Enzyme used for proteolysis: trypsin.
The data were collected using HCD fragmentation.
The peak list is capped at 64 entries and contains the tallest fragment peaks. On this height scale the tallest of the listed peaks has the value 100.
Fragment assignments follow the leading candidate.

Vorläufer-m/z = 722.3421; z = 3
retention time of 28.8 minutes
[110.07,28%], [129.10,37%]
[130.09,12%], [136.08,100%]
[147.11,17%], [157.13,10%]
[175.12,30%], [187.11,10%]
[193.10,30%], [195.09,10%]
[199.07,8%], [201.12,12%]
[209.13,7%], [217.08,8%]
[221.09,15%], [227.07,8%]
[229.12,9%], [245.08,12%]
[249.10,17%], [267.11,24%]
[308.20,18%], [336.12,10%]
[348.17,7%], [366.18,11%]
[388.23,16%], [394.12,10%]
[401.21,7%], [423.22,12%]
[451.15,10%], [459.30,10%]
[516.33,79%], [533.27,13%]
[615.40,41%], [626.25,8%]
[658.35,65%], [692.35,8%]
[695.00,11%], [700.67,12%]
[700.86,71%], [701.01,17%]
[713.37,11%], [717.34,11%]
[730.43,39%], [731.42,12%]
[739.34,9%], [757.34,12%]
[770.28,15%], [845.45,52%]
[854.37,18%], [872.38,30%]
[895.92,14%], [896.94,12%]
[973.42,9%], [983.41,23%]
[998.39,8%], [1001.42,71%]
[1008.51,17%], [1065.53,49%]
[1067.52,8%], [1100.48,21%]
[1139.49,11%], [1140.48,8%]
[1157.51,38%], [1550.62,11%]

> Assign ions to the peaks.
y1+ +K at 147.11 | y4+ +GVR at 459.30 | y5+ +G at 516.33 | y6+ +V at 615.40 | y6++ at 308.20 | y7+ +D at 730.43 | y8+ +D at 845.45 | y8++ at 423.22 | y9+ +Y at 1008.51 | y10+ +G at 1065.53 | y10++ at 533.27 | b2+ +ED at 245.08 | b6+ at 757.34 | b7+ +D at 872.38 | b8+ +E at 1001.42 | b9+ +V at 1100.48 | b10+ +G at 1157.51 | b13+ +YDD at 1550.62 | y1-H2O+ at 129.10 | y1-NH3+ at 130.09 | b2-H2O+ at 227.07 | b5-H2O+ at 626.25 | b6-H2O+ at 739.34 | b7-H2O+ at 854.37 | b8-H2O+ at 983.41 | b10-H2O+ at 1139.49 | b10-NH3+ at 1140.48 | a2+ at 217.08 | a8+ at 973.42 | GY-CO internal at 193.10 | LD-CO internal at 201.12 | GY internal at 221.09 | LD internal at 229.12 | GYD internal at 336.12 | YDD internal at 394.12 | GYDD internal at 451.15 | Y immonium at 136.08

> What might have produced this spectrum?
EDENRLDEVGYDDVGGVRK (confident)

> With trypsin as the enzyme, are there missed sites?
2 missed: after R5 and R18.

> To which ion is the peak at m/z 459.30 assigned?
At m/z 459.30: y4+, corresponding to the last 4 residues (GVRK), charge 1+.

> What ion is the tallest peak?
For m/z 136.08, the assignment is Y immonium: the immonium ion of tyrosine.

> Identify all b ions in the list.
b2, b6, b7, b8, b9, b10 and b13.